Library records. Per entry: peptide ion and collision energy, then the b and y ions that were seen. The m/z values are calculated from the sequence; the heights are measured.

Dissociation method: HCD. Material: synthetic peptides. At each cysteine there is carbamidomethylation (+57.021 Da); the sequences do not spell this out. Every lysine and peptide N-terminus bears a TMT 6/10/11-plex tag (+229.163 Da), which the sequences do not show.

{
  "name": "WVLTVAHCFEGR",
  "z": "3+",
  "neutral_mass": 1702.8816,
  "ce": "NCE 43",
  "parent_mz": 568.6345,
  "ions": [[175.119, 0.240, "y1"], [232.140, 0.430, "y2"], [361.183, 0.090, "y3"], [403.174, 0.220, "y6 2+"], [416.250, 0.640, "b1"], [438.693, 0.030, "y7 2+"], [508.251, 0.310, "y4"], [515.318, 1.000, "b2"], [518.811, 0.020, "b7 2+"], [628.402, 0.740, "b3"], [668.282, 0.780, "y5"], [729.450, 0.620, "b4"], [805.341, 0.260, "y6"], [828.518, 0.150, "b5"], [876.378, 0.240, "y7"], [899.555, 0.140, "b6"], [975.447, 0.050, "y8"], [1076.494, 0.050, "y9"], [1189.578, 0.030, "y10"], [1288.647, 0.020, "y11"]]
}

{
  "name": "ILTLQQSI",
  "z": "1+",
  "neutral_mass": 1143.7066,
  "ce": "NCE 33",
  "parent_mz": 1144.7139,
  "ions": [[132.102, 0.010, "y1"], [219.134, 0.030, "y2"], [343.254, 0.750, "b1"], [347.193, 0.040, "y3"], [456.338, 0.740, "b2"], [475.251, 0.020, "y4"], [557.386, 1.000, "b3"], [670.470, 0.560, "b4"], [798.529, 0.590, "b5"], [802.467, 0.010, "y7"], [926.587, 0.300, "b6"], [1013.619, 0.120, "b7"]]
}

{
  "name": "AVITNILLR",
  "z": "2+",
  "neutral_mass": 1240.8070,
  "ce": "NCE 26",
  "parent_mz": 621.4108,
  "ions": [[175.119, 1.000, "y1"], [288.203, 0.060, "y2"], [301.207, 0.550, "b1"], [400.276, 0.450, "b2"], [401.287, 0.090, "y3"], [513.360, 0.270, "b3"], [514.371, 0.080, "y4"], [614.407, 0.160, "b4"], [628.414, 0.050, "y5"], [728.450, 0.270, "b5"], [729.462, 0.260, "y6"], [841.534, 0.370, "b6"], [842.546, 0.440, "y7"], [941.614, 0.410, "y8"], [954.619, 0.380, "b7"], [1067.703, 0.380, "b8"]]
}

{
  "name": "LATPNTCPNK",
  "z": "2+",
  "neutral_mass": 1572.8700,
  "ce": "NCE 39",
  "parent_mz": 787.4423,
  "ions": [[343.254, 0.660, "b1"], [376.276, 0.350, "y1"], [414.291, 0.810, "b2"], [490.319, 0.060, "y2"], [515.339, 0.760, "b3"], [530.276, 0.050, "y7 2+"], [587.371, 1.000, "y3"], [726.435, 0.100, "b5"], [747.402, 0.240, "y4"], [827.482, 0.080, "b6"], [848.450, 0.130, "y5"], [962.493, 0.070, "y6"], [987.513, 0.100, "b7"], [1059.545, 0.490, "y7"], [1160.593, 0.100, "y8"], [1231.630, 0.080, "y9"]]
}

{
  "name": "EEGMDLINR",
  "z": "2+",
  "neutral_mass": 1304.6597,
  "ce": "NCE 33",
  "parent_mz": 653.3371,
  "ions": [[175.119, 0.410, "y1"], [289.162, 0.060, "y2"], [359.213, 0.250, "b1"], [402.246, 0.100, "y3"], [488.255, 0.170, "b2"], [515.330, 0.910, "y4"], [545.277, 0.110, "b3"], [630.357, 0.040, "y5"], [676.317, 0.080, "b4"], [791.344, 1.000, "b5"], [818.419, 0.170, "y7"], [904.428, 0.380, "b6"], [947.461, 0.120, "y8"], [1017.512, 0.110, "b7"], [1131.555, 0.150, "b8"]]
}

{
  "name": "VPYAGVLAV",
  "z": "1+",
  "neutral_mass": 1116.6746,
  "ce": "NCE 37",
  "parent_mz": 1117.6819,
  "ions": [[189.123, 0.010, "y2"], [329.239, 1.000, "b1"], [426.291, 0.070, "b2"], [589.355, 0.120, "b3"], [660.392, 0.080, "b4"], [717.413, 0.180, "b5"], [789.451, 0.010, "y8"], [816.482, 0.090, "b6"], [929.566, 0.040, "b7"], [1000.603, 0.010, "b8"]]
}

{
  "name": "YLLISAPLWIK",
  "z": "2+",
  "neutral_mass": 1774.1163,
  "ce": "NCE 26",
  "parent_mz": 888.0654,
  "ions": [[376.276, 0.370, "y1"], [393.234, 0.300, "b1"], [489.360, 0.190, "y2"], [506.318, 0.340, "b2"], [619.402, 0.580, "b3"], [675.439, 0.170, "y3"], [732.486, 0.730, "b4"], [788.523, 0.020, "y4"], [819.518, 0.370, "b5"], [885.576, 1.000, "y5"], [890.555, 0.640, "b6"], [956.613, 0.290, "y6"], [1043.645, 0.740, "y7"], [1100.692, 0.140, "b8"], [1156.729, 0.410, "y8"], [1269.813, 0.250, "y9"], [1286.771, 0.110, "b9"], [1382.897, 0.190, "y10"], [1399.855, 0.150, "b10"]]
}

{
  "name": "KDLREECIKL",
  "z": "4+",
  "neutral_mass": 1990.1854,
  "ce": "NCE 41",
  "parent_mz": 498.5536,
  "ions": [[132.102, 0.070, "y1"], [294.218, 0.090, "b1 2+"], [324.552, 0.100, "b4 3+"], [351.731, 1.000, "b2 2+"], [367.566, 0.070, "b5 3+"], [408.273, 0.170, "b3 2+"], [410.580, 0.190, "b6 3+"], [463.924, 0.170, "b7 3+"], [486.324, 0.030, "b4 2+"], [489.360, 0.910, "y2"], [501.618, 0.090, "b8 3+"], [587.428, 0.060, "b1"], [588.834, 0.200, "y7 2+"], [602.444, 0.190, "y3"], [615.366, 0.270, "b6 2+"], [645.376, 0.720, "y8 2+"], [695.382, 0.180, "b7 2+"], [702.455, 0.220, "b2"], [751.924, 0.100, "b8 2+"], [762.474, 0.150, "y4"], [891.517, 0.060, "y5"], [1020.560, 0.070, "y6"]]
}

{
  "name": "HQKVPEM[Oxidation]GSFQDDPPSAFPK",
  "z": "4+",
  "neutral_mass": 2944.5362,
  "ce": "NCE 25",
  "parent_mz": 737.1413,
  "ions": [[237.168, 0.150, "y2 2+"], [310.702, 0.050, "y3 2+"], [367.229, 0.010, "b1"], [376.276, 0.050, "y1"], [438.263, 0.070, "y6 2+"], [473.328, 0.790, "y2"], [476.311, 0.060, "b4 2+"], [486.789, 0.730, "y7 2+"], [544.303, 0.010, "y8 2+"], [581.980, 0.020, "b11 3+"], [589.358, 0.010, "b6 2+"], [620.397, 0.190, "y3"], [658.665, 0.280, "b13 3+"], [662.876, 0.020, "b7 2+"], [691.016, 0.300, "b14 3+"], [723.366, 0.030, "b15 3+"], [734.903, 0.030, "b9 2+"], [752.377, 0.060, "b16 3+"], [776.056, 0.050, "b17 3+"], [778.466, 0.070, "y5"], [808.437, 0.040, "b10 2+"], [825.079, 0.040, "b18 3+"], [872.466, 0.050, "b11 2+"], [875.519, 0.220, "y6"], [929.980, 0.090, "b12 2+"], [951.614, 0.030, "b4"], [972.572, 0.050, "y7"], [987.493, 1.000, "b13 2+"], [1036.020, 0.080, "b14 2+"], [1163.581, 0.060, "b17 2+"], [1237.115, 0.030, "b18 2+"]]
}

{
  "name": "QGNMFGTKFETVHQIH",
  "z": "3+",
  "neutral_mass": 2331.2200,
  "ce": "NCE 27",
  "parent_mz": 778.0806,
  "ions": [[120.081, 0.031, "imm F"], [156.077, 1.000, "y1"], [269.161, 0.369, "y2"], [358.229, 0.046, "b1"], [397.219, 0.139, "y3"], [529.293, 0.031, "b3"], [534.278, 0.154, "y4"], [660.334, 0.062, "b4"], [661.868, 0.139, "b8 2+"], [734.394, 0.046, "y6"], [735.402, 0.077, "b9 2+"], [763.420, 0.169, "y11 2+"], [799.924, 0.277, "b10 2+"], [807.402, 0.031, "b5"], [836.954, 0.046, "y12 2+"], [850.448, 0.400, "b11 2+"], [899.982, 0.862, "b12 2+"], [968.511, 0.585, "b13 2+"], [988.007, 0.046, "y15 2+"], [1010.505, 0.077, "y8"], [1032.541, 0.631, "b14 2+"], [1089.083, 0.477, "b15 2+"]]
}

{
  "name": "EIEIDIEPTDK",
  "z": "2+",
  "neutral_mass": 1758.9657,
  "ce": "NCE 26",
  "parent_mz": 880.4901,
  "ions": [[359.213, 0.280, "b1"], [376.276, 1.000, "y1"], [472.297, 0.200, "b2"], [491.303, 0.050, "y2"], [601.339, 0.350, "b3"], [689.403, 0.650, "y4"], [714.424, 0.200, "b4"], [818.446, 0.170, "y5"], [829.450, 0.480, "b5"], [931.530, 0.240, "y6"], [942.535, 0.100, "b6"], [1046.557, 0.090, "y7"], [1071.577, 0.210, "b7"], [1159.641, 0.050, "y8"], [1384.704, 0.040, "b10"]]
}